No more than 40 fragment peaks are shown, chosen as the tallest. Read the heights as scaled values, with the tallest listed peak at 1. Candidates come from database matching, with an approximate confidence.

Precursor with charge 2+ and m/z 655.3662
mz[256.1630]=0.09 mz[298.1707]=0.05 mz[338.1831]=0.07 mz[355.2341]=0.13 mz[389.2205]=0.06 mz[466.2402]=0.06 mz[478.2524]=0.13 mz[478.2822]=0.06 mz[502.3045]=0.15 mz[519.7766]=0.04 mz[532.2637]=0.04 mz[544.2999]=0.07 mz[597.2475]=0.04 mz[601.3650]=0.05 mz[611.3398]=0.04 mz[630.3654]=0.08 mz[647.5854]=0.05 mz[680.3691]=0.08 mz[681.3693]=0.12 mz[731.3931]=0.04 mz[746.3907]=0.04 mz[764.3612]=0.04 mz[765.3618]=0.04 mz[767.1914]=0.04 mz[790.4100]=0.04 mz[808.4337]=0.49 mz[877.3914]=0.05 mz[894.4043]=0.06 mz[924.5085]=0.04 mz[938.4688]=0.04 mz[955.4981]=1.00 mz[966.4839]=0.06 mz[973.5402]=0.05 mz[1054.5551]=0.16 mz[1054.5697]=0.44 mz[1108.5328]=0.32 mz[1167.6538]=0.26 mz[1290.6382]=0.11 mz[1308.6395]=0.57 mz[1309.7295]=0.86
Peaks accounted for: 338.1831 [y2+], 466.2402 [y3+], 680.3691 [y4+], 808.4337 [y5+], 955.4981 [y6+], 478.2524 [y6++], 1054.5697 [y7+], 1167.6538 [y8+], 256.1630 [b3+], 355.2341 [b4+], 502.3045 [b5+], 630.3654 [b6+], 938.4688 [y6-NH3+], 611.3398 [y9-NH3++], 1309.7295 [prec+]
Putative IDs:
1. AAIVFQK(hib)QYR: 90%
Mods: hydroxyisobutyrylation on K7
Formula: C61H96N16O16
Precursor mass error: -0.9 ppm
Explained intensity: 64%
Backbone bonds with an ion: 7 of 9
Taxon: Mus musculus
Measured neutral mass: 1308.718 Da
Order not fixed by the main ion series: Y9-R10

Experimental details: The material is from Mus musculus. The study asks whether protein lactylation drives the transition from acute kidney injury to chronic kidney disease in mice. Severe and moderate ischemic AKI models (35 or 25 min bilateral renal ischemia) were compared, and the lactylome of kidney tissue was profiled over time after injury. Sample details: material: kidney. Protease used: trypsin. Run on timsTOF Pro. These are deconvoluted peaks, so an ion of higher charge, the precursor included, can appear at its 1+ m/z.